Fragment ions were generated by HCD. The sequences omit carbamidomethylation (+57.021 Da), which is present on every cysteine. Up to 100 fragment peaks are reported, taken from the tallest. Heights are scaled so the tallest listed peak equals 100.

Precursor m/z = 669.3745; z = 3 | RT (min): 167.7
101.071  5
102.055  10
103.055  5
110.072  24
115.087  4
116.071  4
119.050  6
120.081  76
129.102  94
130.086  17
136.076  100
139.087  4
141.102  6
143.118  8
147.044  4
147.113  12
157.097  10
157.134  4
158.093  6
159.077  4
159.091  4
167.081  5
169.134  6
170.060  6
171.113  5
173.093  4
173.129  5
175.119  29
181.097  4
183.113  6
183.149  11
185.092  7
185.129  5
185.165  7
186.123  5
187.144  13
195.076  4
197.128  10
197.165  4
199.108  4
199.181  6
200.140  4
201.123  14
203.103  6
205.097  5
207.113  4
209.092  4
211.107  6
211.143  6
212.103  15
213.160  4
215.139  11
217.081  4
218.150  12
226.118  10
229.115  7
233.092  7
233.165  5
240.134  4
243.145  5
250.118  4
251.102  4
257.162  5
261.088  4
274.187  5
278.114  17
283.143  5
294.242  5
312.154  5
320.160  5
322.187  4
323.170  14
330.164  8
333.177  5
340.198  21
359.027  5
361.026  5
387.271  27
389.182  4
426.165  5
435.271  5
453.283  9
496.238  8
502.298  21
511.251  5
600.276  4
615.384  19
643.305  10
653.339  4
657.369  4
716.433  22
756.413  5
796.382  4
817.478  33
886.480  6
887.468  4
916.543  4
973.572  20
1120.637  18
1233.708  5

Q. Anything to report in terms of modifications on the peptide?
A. No, nothing to report.

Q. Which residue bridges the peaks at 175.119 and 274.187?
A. That is a gap of 99.068, so it matches valine (V) (residue mass 99.068).

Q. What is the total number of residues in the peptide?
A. Length: 18 residues.

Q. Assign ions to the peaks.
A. {"120.081": "immonium F", "129.102": "a2", "136.076": "immonium Y", "139.087": "b2-H2O", "157.097": "b2", "158.093": "y1-NH3", "173.129": "internal VT-CO", "175.119": "y1", "183.113": "internal VT-H2O", "185.092": "internal TT-H2O", "185.165": "internal IV-CO", "187.144": "internal TL-CO", "197.128": "internal TL-H2O", "201.123": "internal VT", "203.103": "internal TT", "205.097": "internal FG", "212.103": "internal NP", "213.160": "internal IV", "215.139": "internal TL", "243.145": "internal NK", "250.118": "internal YN-CO", "257.162": "y2-NH3", "274.187": "y2", "278.114": "internal YN", "312.154": "internal TLD-H2O", "320.160": "b3", "330.164": "internal TLD", "340.198": "internal PNK", "387.271": "y3", "453.283": "internal PNKI", "502.298": "y4", "615.384": "y5", "657.369": "internal PNKIFG", "716.433": "y6", "817.478": "y7", "886.480": "b8", "916.543": "y8", "973.572": "y9", "1120.637": "y10"}

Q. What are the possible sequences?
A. GVYNPNKIFGVTTLDIVR (confidence 99%)